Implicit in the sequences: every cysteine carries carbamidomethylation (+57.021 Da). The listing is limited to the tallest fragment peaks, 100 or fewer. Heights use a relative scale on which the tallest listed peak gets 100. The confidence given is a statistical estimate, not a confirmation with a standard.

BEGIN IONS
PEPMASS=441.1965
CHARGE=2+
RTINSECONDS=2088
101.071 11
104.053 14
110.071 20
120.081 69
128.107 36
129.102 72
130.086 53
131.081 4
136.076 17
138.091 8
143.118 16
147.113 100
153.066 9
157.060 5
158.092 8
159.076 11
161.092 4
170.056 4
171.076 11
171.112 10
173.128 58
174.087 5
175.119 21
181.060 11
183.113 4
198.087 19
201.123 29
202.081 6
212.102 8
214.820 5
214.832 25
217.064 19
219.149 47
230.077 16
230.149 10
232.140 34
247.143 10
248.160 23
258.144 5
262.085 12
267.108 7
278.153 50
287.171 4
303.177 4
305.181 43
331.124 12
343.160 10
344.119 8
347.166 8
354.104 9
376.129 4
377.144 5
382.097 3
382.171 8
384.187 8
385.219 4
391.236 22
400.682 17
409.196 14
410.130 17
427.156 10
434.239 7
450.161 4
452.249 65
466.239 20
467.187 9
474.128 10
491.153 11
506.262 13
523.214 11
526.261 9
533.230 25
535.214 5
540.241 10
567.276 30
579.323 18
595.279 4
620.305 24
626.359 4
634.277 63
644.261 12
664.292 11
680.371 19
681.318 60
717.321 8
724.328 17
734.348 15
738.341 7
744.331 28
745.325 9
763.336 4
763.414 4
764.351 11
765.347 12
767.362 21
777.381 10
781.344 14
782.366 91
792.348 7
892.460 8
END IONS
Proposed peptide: M(ox)NNDLMK 99%
Formula: C34H60N10O13S2 | Calculated monoisotopic mass: 880.3783 Da | Precursor mass error: +0.2 ppm | Share of listed intensity explained: 25% | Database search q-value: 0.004
Fragment ions: 147.11 [y1]; 129.10 [y1-H2O]; 130.09 [y1-NH3]; 278.15 [y2]; 620.31 [y5]; 391.24 [y3]; 198.09 [b2-CH4SO]; 734.35 [y6]; 104.05 [imm(M)]; 409.20 [precursor-CH4SO 2+]; 506.26 [y4]; 262.09 [b2]; 491.15 [b4]; 474.13 [b4-NH3]; 540.24 [b5-CH4SO]; 427.16 [b4-CH4SO]; 717.32 [y6-NH3]; 376.13 [b3]
Probable second peptide in the scan: VFTGEDGR/2 at m/z 440.71, with 175.12 [y1]; 232.14 [y2]; 247.14 [b2]; 347.17 [y3]; 533.23 [y5]; 634.28 [y6]; 781.34 [y7]

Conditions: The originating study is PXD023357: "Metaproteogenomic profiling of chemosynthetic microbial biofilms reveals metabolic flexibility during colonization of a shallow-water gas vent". Sample details: organism: microbial mat metagenome (Epsilon- and Gammaproteobacteria); material: filamentous microbial biofilm; setting: shallow-water marine gas vent, about 3 m depth; extract: total protein, Laemmli buffer and urea, in-gel trypsin digest; method: label-free nanoLC-MS/MS, C18, Q Exactive HF, data-dependent acquisition. Digestion was done with trypsin.